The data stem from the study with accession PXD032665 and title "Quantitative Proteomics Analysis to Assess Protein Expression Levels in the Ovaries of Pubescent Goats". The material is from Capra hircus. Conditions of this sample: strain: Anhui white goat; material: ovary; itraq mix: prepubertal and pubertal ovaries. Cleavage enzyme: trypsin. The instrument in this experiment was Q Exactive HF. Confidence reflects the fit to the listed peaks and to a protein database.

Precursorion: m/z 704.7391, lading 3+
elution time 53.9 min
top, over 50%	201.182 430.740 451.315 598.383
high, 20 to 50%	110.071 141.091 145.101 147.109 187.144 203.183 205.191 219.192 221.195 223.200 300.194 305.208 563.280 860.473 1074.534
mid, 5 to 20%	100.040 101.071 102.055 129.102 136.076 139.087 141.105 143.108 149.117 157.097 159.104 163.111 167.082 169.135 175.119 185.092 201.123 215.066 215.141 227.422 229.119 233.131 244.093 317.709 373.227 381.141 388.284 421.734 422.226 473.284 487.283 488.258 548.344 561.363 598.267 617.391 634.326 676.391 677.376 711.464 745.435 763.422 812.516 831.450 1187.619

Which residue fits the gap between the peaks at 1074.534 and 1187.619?
The separation is 113.085, consistent with leucine or isoleucine (L/I) at residue mass 113.084.

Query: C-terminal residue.
K, that is, lysine.

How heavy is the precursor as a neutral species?
2111.195 Da, which is the difference m/z − 1.00728 multiplied by 3.

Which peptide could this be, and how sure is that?
[Acetyl]-GDPSK[iTRAQ8plex]QDILTIFK[iTRAQ8plex]
P(correct): 99%

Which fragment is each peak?
100.040  b1
101.071  imm(Q)
215.066  b2
381.141  b4-H2O
451.315  y1
598.383  y2
617.391  int. PSK[iTRAQ8plex]
676.391  int. K[iTRAQ8plex]QD
711.464  y3
763.422  int. SK[iTRAQ8plex]QD
812.516  y4
831.450  b5
860.473  int. PSK[iTRAQ8plex]QD
1074.534  b7
1187.619  b8

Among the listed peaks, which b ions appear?
b1, b2, b5, b7 and b8.